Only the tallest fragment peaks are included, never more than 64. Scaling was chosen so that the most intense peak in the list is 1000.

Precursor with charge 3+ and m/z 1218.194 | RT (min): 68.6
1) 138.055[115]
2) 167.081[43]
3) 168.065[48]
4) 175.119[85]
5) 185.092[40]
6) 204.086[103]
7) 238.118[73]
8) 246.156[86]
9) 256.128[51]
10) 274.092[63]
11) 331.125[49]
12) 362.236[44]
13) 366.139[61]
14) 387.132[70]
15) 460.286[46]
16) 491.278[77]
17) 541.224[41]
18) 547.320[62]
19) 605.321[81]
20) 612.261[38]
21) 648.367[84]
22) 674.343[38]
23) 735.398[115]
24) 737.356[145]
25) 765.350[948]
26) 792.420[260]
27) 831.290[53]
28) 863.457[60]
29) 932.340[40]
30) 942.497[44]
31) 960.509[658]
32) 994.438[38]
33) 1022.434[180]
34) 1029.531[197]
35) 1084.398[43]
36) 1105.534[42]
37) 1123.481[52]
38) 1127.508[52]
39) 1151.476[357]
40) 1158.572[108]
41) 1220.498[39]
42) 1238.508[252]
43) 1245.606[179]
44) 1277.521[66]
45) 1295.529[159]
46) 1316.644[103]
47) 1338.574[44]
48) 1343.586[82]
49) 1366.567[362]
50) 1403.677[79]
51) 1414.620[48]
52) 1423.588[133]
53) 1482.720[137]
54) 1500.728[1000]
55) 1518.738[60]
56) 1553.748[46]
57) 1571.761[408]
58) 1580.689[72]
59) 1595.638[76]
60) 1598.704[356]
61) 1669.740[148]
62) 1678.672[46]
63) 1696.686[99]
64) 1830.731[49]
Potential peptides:
1) (+304.21)-GEGGC(+57.02)PC(+57.02)ESGAGGDTSTVAPSASES(+79.97)PAGSTSTLAR (0.99)
Matched intensity: 89%
Bonds covered: 26 of 34
Protein match: Transmembrane protein 132A (Tmem132a, Q80WF4)
Location: 916-950
Organism: Rattus norvegicus
Residues the ladder does not order: P6-C7, G13-D14, S16-V18, P20-S21, S23-E24, T32-L33
Annotated peaks: PS-H2O internal 167.081 | y1 175.119 | PS internal 185.092 | APS-H2O internal 238.118 | y2 246.156 | APS internal 256.128 | GGDT internal 331.125 | b1 362.236 | PC(+57.02)E internal 387.132 | y4 460.286 | b2 491.278 | y5 547.320 | b4 605.321 | y6 648.367 | y7 735.398 | a5 737.356 | b5 765.350 | y8 792.420 | y9 863.457 | y10-H2O 942.497 | y10 960.509 | a7 994.438 | b7 1022.434 | y11-H3PO4 1029.531 | a8 1123.481 | y11 1127.508 | b8 1151.476 | y12-H3PO4 1158.572 | b9-H2O 1220.498 | b9 1238.508 | y13-H3PO4 1245.606 | b10-H2O 1277.521 | b10 1295.529 | y14-H3PO4 1316.644 | a11 1338.574 | y13 1343.586 | b11 1366.567 | y15-H3PO4 1403.677 | y14 1414.620 | b12 1423.588 | y16-H3PO4 1500.728 | y17-H3PO4 1571.761 | y16-H2O 1580.689 | b14 1595.638 | y16 1598.704 | y17 1669.740 | b15-H2O 1678.672 | b15 1696.686

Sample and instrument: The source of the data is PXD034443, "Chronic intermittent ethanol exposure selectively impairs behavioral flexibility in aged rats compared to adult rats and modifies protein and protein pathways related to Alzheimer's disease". Organism(s): Rattus norvegicus. The enzyme used for digestion was trypsin. MS instrument: Q Exactive HF.